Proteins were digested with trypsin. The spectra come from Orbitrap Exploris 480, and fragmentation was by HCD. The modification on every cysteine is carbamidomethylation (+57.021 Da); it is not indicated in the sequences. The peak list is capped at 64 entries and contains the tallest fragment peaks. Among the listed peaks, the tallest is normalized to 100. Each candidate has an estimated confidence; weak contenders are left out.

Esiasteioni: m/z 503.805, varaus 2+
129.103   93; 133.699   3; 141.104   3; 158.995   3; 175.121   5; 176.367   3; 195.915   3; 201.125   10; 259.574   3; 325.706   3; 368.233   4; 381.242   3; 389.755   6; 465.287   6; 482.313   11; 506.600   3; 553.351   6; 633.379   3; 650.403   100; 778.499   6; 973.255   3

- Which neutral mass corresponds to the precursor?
  Take the m/z, subtract 1.00728, multiply what remains by 2, and you get 1005.595 Da.

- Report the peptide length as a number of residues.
  Its length is 9 residues.

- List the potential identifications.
  DLKPAPPLR
Conf.: almost certain

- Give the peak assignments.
  650.403 [y6], 482.313 [y4], 201.125 [a2], 553.351 [y5], 778.499 [y7], 465.287 [y4-17], 389.755 [y7(2+)], 175.121 [y1], 368.233 [y3-17], 381.242 [y7-17(2+)], 633.379 [y6-17], 325.706 [y6(2+)]

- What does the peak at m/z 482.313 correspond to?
  The peak at m/z 482.313 comes from y4, that is, the last 4 residues (PPLR), charge 1+.

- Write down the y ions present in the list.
  y1, y4, y5, y6 and y7.